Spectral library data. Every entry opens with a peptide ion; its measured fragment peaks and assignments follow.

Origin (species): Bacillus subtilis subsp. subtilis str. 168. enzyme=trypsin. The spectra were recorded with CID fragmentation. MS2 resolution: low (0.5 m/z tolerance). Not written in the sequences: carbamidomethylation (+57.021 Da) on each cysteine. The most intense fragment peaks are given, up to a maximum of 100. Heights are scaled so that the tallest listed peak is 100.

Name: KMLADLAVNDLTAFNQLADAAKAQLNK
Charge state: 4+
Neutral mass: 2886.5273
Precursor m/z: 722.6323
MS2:
356.41 : 1
444.40 : 2
479.67 : 1
535.04 : 2
536.43 : 11 (b10^2+)
543.19 : 2
559.25 : 2 (b5)
566.55 : 1
568.83 : 6
571.17 : 1
572.24 : 2
573.38 : 3 (y5)
578.94 : 6
583.64 : 1
584.57 : 2
586.93 : 1
592.99 : 7
594.05 : 3
600.32 : 3
605.31 : 2
606.61 : 4
608.36 : 2
613.58 : 1
615.34 : 1
620.57 : 4
622.37 : 1
629.79 : 2
634.59 : 5
636.24 : 3
638.78 : 3
643.50 : 8
647.56 : 1
651.50 : 3
656.01 : 2
659.65 : 1
661.47 : 1
665.29 : 2
670.09 : 7
671.06 : 2
672.47 : 4 (b6)
676.95 : 8
678.10 : 3
679.21 : 5
680.28 : 2
683.13 : 3
684.26 : 2
693.17 : 15 (y13^2+)
696.73 : 1
700.62 : 2
709.86 : 11 (y20-H2O^3+)
711.63 : 2
713.50 : 3
714.27 : 2
733.50 : 2
742.13 : 7
743.39 : 13 (b7 or b14-H2O^2+)
744.43 : 3
745.32 : 1
752.84 : 3
766.66 : 68 (y14^2+)
767.55 : 5
793.54 : 2
802.17 : 53 (y15^2+)
803.10 : 3
815.86 : 1
842.62 : 9 (b8)
843.75 : 5
844.56 : 2
852.73 : 100 (y16^2+)
853.60 : 6
870.95 : 2
883.52 : 1
900.41 : 5
901.21 : 2
906.99 : 2
909.17 : 15 (y17^2+)
910.17 : 2
911.92 : 2
912.82 : 1
913.51 : 2
914.81 : 6
956.59 : 2
957.60 : 6
966.98 : 9 (y18^2+)
967.73 : 2
968.69 : 1
1005.87 : 3
1014.83 : 12 (y19-H2O^2+ or b19-NH3^2+)
1015.58 : 2
1023.80 : 12 (y19^2+)
1024.72 : 1
1056.41 : 2
1064.32 : 2
1071.67 : 7 (b10)
1072.74 : 2 (b10 M+1)
1073.88 : 2
1100.70 : 2
1109.07 : 2
1167.77 : 1
1184.86 : 2
ID confidence: 99%

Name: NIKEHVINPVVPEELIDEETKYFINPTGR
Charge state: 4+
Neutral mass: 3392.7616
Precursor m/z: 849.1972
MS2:
430.34 : 2
466.46 : 2
475.04 : 3
485.41 : 1
508.80 : 2
514.98 : 2
523.48 : 3 (b9^2+)
544.41 : 4 (y5)
550.59 : 2
559.07 : 4
564.23 : 2
565.20 : 2
565.92 : 2
573.04 : 11 (b10^2+)
573.90 : 1
599.17 : 1
608.69 : 4
613.64 : 2
614.52 : 4
622.52 : 19 (b5 or b11^2+)
623.57 : 3
657.45 : 2
709.43 : 1
711.85 : 1
718.08 : 25 (y18^3+)
719.00 : 2
721.48 : 4 (b6)
722.48 : 2 (b6 M+1)
733.47 : 1
742.27 : 1
751.09 : 5
773.72 : 1
785.90 : 3
789.41 : 1
790.48 : 2
800.74 : 2
804.50 : 4 (y7)
805.55 : 3 (y7 M+1)
808.58 : 1
809.48 : 1
813.60 : 2
816.48 : 12 (b7-H2O or y21^3+)
817.35 : 2
818.40 : 2
832.31 : 1
834.03 : 2
834.67 : 5 (b7)
835.61 : 2 (b7 M+1)
836.99 : 2
837.76 : 2
898.75 : 1
917.66 : 2
918.64 : 1
923.31 : 2
930.51 : 1
931.72 : 2
938.02 : 2
948.62 : 6 (b8)
949.64 : 2
950.85 : 1
955.69 : 2
963.90 : 4
967.64 : 3 (y8)
968.82 : 2 (y8 M+1)
969.82 : 2
970.90 : 2
1014.59 : 1
1016.73 : 5
1017.66 : 3
1018.82 : 2
1028.55 : 1
1030.39 : 2
1045.07 : 2
1056.60 : 9 (y27^3+)
1057.45 : 2
1060.47 : 3
1067.58 : 2
1071.09 : 2
1076.36 : 100 (y18^2+)
1077.22 : 43
1093.72 : 2
1102.90 : 1
1115.63 : 2
1125.95 : 31 (y19^2+)
1126.77 : 13
1144.80 : 2
1145.75 : 1
1150.21 : 3 (b20^2+)
1159.12 : 1
1175.50 : 1
1176.54 : 2
1224.05 : 19 (y21^2+)
1224.76 : 6
1225.38 : 3
1243.73 : 5 (b11)
1244.85 : 5 (b11 M+1)
1245.96 : 1
1280.70 : 3 (y22^2+)
1281.68 : 8
1337.77 : 2
ID confidence: 99%